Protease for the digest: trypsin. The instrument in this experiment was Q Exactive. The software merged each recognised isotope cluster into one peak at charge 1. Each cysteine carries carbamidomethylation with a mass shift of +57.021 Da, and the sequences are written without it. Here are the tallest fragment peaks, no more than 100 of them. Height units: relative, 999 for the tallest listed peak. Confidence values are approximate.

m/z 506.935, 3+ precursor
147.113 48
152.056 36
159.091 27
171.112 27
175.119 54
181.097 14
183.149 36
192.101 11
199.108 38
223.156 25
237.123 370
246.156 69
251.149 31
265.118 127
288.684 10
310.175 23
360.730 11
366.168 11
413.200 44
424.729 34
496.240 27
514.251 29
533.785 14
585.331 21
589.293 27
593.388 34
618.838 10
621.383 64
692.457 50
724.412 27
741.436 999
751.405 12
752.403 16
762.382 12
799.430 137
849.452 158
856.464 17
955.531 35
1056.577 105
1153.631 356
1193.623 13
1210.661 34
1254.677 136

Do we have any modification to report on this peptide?
Modifications to report: none.

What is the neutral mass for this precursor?
1517.783 Da, which is the difference m/z − 1.00728 multiplied by 3.

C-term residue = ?
It is arginine (R).

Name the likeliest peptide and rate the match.
TYTPTVDPALRER - 0.99

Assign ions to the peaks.
171.112 [int(TP-CO)], 175.119 [y1], 181.097 [int(TP-H2O)], 199.108 [int(TP)], 237.123 [a2], 265.118 [b2], 366.168 [b3], 413.200 [int(PTVD)], 618.838 [y11-H2O^2], 724.412 [y6-NH3], 741.436 [y6], 856.464 [y7], 955.531 [y8], 1056.577 [y9], 1153.631 [y10], 1254.677 [y11]